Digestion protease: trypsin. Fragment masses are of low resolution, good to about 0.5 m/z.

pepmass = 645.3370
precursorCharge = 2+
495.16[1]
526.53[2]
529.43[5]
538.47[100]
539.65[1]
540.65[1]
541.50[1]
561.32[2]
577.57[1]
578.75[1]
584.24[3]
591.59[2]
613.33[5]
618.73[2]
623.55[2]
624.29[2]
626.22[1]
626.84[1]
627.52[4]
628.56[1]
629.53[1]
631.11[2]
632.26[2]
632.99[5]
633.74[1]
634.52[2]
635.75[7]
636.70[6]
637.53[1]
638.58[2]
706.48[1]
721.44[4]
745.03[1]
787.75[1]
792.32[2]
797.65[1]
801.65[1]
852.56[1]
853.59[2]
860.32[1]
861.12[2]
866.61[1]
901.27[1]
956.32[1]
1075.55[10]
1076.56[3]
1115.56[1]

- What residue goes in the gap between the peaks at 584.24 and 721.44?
  Taking the difference yields 137.20, in agreement with histidine (H), residue mass 137.06.

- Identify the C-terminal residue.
  That is arginine (R).

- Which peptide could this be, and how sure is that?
  TIPSGLHFFDR
Assignment confidence: probable, 95%
Competing matches: none

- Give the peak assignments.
  - 529.43: y9-H2O²⁺
- 538.47: y9²⁺
- 584.24: y4
- 721.44: y5
- 1075.55: y9
- 1076.56: y9 iso1